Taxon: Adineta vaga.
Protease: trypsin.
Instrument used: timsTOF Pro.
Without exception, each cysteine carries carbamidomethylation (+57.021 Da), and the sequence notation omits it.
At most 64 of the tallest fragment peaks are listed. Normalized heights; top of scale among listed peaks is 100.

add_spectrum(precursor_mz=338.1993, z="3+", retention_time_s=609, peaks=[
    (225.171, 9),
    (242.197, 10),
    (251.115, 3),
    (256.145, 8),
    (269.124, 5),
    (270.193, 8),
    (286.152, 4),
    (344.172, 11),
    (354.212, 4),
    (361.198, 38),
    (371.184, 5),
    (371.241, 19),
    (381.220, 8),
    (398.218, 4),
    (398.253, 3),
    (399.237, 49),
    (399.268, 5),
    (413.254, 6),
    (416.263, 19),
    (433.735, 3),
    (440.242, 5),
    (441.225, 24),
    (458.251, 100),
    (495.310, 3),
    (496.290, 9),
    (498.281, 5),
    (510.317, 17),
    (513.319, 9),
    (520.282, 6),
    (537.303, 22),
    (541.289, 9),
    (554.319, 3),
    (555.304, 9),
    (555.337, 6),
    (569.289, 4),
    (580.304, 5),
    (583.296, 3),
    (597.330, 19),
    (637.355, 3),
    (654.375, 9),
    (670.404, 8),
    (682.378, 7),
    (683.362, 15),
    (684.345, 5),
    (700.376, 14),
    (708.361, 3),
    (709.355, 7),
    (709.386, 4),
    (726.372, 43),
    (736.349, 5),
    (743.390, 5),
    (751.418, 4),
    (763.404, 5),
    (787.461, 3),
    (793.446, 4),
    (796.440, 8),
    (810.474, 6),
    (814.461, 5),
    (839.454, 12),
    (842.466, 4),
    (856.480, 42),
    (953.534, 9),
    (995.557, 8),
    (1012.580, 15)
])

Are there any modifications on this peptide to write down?
No modifications to list.

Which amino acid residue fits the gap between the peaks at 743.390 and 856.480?
Observed difference: 113.090. Matching residue: leucine or isoleucine (L/I). Residue mass: 113.084.

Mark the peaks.
242.197 -> a2, 270.193 -> b2, 286.152 -> ER internal, 344.172 -> y2-NH3, 361.198 -> y2, 371.241 -> a3, 381.220 -> b3-H2O, 399.237 -> b3, 440.242 -> y3-H2O, 441.225 -> y3-NH3, 458.251 -> y3, 496.290 -> IERP internal, 555.337 -> b4, 597.330 -> y4-NH3, 726.372 -> y5-NH3, 743.390 -> y5, 839.454 -> y6-NH3, 856.480 -> y6, 1012.580 -> prec

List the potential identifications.
- RIERPWR (very strong, 98%)

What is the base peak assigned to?
The ion y3 accounts for m/z 458.251: the last 3 residues (PWR), charge 1+.